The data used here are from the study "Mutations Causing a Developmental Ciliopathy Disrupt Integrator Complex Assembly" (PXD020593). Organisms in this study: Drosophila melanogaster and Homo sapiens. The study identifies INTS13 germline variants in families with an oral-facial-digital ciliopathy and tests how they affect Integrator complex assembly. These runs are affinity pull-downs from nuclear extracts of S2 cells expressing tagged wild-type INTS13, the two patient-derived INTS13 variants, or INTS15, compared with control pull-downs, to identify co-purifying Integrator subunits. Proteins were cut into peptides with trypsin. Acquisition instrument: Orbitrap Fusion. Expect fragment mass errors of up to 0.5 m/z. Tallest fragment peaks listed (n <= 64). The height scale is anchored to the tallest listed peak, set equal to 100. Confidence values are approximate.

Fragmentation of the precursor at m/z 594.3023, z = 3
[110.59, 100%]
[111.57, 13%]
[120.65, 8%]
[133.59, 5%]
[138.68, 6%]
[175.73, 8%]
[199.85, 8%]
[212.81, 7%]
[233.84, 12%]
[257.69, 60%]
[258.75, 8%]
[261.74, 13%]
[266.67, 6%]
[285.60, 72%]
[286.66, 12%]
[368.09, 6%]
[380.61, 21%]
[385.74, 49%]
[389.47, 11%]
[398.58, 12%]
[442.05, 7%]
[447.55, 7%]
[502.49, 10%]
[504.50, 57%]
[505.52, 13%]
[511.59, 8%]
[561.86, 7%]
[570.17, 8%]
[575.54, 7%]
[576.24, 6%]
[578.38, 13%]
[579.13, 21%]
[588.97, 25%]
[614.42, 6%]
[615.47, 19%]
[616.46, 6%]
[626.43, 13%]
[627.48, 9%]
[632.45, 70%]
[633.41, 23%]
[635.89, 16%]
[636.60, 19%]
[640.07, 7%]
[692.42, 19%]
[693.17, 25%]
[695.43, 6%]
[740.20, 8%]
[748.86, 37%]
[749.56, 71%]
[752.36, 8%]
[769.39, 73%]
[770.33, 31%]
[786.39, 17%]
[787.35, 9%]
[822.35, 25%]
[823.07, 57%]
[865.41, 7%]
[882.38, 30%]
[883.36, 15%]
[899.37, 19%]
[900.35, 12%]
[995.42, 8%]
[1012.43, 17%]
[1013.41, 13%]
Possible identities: {"HFLIDC[Carbamidomethyl]LLHQGGQSR": 0.99}
Theoretical neutral mass: 1779.8839 Da; Precursor mass error: +0.7 ppm; Matched intensity: 42%; Bond coverage: 10 of 14; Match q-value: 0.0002; From protein: Integrator complex subunit 8 (IntS8, A1ZAK1); Position in protein: 464-478; Organism: Drosophila melanogaster; Neutral mass: 1779.885 Da; Order not fixed by the main ion series: G11-R15
Labelled peaks: 199.85 [b3++], 504.50 [y5+], 505.52 [y5+ 13C], 575.54 [b9++], 578.38 [y10++], 614.42 [y6-H2O+], 626.43 [b5+], 632.45 [y6+], 633.41 [y6+ 13C], 635.89 [y11++], 692.42 [y12++], 748.86 [y13++], 769.39 [y7+], 770.33 [y7+ 13C], 786.39 [b6+], 787.35 [b6+ 13C], 822.35 [y14++], 865.41 [y8-NH3+], 882.38 [y8+], 883.36 [y8+ 13C], 899.37 [b7+], 900.35 [b7+ 13C], 995.42 [y9+], 1012.43 [b8+], 1013.41 [b8+ 13C]